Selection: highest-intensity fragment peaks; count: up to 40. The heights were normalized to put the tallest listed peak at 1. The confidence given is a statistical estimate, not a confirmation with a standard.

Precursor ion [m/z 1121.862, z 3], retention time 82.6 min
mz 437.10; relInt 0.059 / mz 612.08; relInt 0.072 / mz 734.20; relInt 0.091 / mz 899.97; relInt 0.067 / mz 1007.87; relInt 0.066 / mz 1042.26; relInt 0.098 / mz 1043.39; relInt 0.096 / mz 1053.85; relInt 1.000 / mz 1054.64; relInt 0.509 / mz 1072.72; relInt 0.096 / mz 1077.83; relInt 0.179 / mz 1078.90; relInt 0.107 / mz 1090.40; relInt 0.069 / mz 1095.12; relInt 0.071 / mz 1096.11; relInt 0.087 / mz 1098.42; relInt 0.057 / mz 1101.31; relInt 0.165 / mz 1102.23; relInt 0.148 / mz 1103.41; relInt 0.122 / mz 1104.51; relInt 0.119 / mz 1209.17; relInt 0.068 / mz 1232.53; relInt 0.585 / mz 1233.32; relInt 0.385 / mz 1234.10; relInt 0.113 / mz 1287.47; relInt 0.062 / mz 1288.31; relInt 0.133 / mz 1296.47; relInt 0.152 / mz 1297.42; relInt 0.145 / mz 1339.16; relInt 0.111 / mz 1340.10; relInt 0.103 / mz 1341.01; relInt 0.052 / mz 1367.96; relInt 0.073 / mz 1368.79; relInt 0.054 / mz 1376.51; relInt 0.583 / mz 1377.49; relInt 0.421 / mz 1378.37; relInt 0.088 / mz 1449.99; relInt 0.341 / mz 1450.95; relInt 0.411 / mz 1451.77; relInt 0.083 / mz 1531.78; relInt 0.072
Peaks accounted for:
m/z 1077.83: y10-H2O+ or y20++
m/z 1232.53: y23++
m/z 1367.96: y25-H2O++
m/z 1376.51: y25++
m/z 1449.99: y26++ or y13-H2O+
m/z 1531.78: y27++
Rank 1: FGPYFC[Carbamidomethyl]QPVIAGLSDEDKPFIC[Carbamidomethyl]TMDSIGAK (strong)
Molecular formula: C151H227N35O46S3 | Matched intensity: 25% | Backbone bonds with an ion: 3 of 29 | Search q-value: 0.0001 | Neutral mass: 3362.564 Da | Residues the ladder does not order: F1-P3, Y4-F5, C6-Q7, P8-K30

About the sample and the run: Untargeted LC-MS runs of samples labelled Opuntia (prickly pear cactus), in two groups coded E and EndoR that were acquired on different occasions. Protease used: trypsin. Fragmented using CID. Fragment m/z values are accurate only to about 0.5.